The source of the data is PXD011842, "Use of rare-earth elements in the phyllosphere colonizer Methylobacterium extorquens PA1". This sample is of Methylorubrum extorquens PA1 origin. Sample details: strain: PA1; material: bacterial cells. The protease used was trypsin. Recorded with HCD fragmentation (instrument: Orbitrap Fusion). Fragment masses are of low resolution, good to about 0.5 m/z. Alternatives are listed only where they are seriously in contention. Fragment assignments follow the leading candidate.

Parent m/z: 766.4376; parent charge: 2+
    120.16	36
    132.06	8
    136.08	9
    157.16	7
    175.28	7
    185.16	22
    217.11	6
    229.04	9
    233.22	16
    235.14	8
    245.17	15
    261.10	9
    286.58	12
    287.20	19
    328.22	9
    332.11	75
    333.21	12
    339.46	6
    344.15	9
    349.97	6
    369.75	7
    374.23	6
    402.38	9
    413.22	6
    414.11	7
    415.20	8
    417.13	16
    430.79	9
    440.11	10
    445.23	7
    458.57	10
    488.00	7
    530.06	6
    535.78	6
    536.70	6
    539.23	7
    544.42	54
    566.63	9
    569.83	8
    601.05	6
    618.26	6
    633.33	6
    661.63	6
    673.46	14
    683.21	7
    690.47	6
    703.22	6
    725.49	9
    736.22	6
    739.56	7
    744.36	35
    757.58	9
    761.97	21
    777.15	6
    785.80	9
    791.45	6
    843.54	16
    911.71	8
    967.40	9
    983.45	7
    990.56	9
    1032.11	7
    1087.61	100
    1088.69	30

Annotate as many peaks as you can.
175.28,y1 +R
544.42,y4 +LQQ
673.46,y5 +E
744.36,y6 +A
843.54,y7 +V
990.56,y8 +F
1087.61,y9 +P
601.05,y10^2+ +L
185.16,b2 +AL
332.11,b3 +F
445.23,b4 +L
757.58,precursor-H2O^2+
120.16,immonium F
1088.69,y9 isotope

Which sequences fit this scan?
ALFLPFVAELQQR
Assignment confidence: secure, 99%